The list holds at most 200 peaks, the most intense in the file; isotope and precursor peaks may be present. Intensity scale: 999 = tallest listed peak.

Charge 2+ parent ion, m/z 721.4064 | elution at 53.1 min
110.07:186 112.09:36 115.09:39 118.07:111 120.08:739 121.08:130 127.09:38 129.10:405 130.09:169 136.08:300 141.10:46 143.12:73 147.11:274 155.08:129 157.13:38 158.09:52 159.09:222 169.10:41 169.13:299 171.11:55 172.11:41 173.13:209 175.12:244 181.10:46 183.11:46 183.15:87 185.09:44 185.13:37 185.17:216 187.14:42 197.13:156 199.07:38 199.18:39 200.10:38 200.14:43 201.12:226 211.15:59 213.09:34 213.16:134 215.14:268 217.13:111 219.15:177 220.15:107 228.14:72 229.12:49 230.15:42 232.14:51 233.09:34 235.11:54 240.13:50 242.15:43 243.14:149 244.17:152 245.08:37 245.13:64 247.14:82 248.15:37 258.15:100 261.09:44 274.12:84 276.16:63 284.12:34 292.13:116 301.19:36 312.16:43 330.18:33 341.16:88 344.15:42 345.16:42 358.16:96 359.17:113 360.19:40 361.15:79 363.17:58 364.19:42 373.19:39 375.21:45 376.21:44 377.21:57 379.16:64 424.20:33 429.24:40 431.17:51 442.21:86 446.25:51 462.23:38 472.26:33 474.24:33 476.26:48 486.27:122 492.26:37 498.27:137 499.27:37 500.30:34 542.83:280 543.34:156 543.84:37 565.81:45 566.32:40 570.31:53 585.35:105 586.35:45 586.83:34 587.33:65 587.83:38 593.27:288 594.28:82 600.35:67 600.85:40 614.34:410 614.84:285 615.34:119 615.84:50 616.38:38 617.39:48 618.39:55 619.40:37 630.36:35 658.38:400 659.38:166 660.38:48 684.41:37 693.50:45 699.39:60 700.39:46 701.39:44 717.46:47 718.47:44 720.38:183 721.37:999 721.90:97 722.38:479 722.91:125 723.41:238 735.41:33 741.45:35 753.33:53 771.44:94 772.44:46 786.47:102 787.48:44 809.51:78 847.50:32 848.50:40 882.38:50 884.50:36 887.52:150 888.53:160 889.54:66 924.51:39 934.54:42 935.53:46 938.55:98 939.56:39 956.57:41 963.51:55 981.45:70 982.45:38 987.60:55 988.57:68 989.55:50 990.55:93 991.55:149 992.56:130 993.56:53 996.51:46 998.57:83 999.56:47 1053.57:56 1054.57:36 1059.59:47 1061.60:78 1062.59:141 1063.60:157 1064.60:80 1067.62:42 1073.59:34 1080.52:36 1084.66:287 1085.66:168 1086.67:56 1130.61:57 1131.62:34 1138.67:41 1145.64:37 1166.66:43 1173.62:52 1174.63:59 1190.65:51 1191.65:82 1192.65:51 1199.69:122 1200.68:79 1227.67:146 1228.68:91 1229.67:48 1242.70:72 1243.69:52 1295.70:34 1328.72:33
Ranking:
- LEDPVFRPLVEK [near certain, 99%]
Calculated monoisotopic mass: 1440.7977 Da
Mass error: +0.4 ppm
Share of listed intensity explained: 22%
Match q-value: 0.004
Observed mass: 1440.798 Da
Termini: one end was not made by the enzyme
Order not shown by the fragments: F6-V10
Fragment matches:
* 112.09 = Imm-R-NH3
* 120.08 = Imm-F
* 121.08 = Imm-F M+1
* 129.10 = y1-H2O
* 130.09 = y1-NH3
* 147.11 = y1
* 215.14 = a2
* 243.14 = b2
* 258.15 = y2-H2O
* 276.16 = y2
* 312.16 = int(DPV)
* 358.16 = b3
* 500.30 = int(PVFR)
* 542.83 = y9^2+
* 543.34 = y9^2+ M+1
* 543.84 = y9^2+ M+2
* 600.35 = y10^2+
* 600.85 = y10^2+ M+1
* 888.53 = y7
* 889.54 = y7 M+1
* 987.60 = y8
* 1084.66 = y9
* 1085.66 = y9 M+1
* 1086.67 = y9 M+2
* 1138.67 = a10
* 1166.66 = b10
* 1199.69 = y10
* 1200.68 = y10 M+1
* 1295.70 = b11
* 1328.72 = y11

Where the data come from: Proteolysis was carried out with trypsin. The method of fragmentation was HCD.